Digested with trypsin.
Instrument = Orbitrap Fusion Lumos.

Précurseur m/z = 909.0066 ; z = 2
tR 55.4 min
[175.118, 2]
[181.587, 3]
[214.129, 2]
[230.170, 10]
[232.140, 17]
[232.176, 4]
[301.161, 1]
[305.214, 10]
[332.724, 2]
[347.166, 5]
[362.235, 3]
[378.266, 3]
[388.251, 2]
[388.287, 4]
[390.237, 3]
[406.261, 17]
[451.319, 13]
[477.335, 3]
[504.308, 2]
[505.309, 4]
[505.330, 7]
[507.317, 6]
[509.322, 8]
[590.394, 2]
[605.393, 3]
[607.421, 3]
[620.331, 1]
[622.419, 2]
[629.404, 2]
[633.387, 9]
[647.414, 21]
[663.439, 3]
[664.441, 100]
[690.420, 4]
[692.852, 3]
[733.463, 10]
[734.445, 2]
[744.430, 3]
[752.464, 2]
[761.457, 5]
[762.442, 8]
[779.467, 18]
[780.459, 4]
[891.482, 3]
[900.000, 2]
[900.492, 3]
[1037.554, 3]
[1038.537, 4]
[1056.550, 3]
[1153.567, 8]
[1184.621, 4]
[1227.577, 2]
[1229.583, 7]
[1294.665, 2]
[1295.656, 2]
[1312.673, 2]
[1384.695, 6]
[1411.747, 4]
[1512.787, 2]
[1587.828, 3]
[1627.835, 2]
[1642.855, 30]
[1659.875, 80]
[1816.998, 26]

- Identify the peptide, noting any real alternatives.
  (+304.21)-TVQFEEN(+0.98)GRK(+304.21)
Match probability: 99%

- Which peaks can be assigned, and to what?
  - 451.32: y1+
- 607.42: y2+
- 664.44: y3+
- 779.47: y4+
- 1037.55: y6+
- 1184.62: y7+
- 1312.67: y8+
- 1411.75: y9+
- 406.26: b1+
- 505.33: b2+
- 633.39: b3+
- 780.46: b4+
- 1038.54: b6+
- 1153.57: b7+
- 590.39: y2-NH3+
- 647.41: y3-NH3+
- 761.46: y4-H2O+
- 1294.67: y8-H2O+
- 1295.66: y8-NH3+
- 762.44: b4-H2O+
- 891.48: b5-H2O+
- 378.27: a1+
- 477.34: a2+
- 605.39: a3+
- 752.46: a4+
- 900.00: precursor-H2O++
- 900.49: precursor-NH3++
- 1817.00: precursor+
- 214.13: GR internal
- 305.21: tag ion

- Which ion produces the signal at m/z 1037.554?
  Ion: y6+. m/z: 1037.554. Corresponds to the last 6 residues (EENGRK), charge 1+.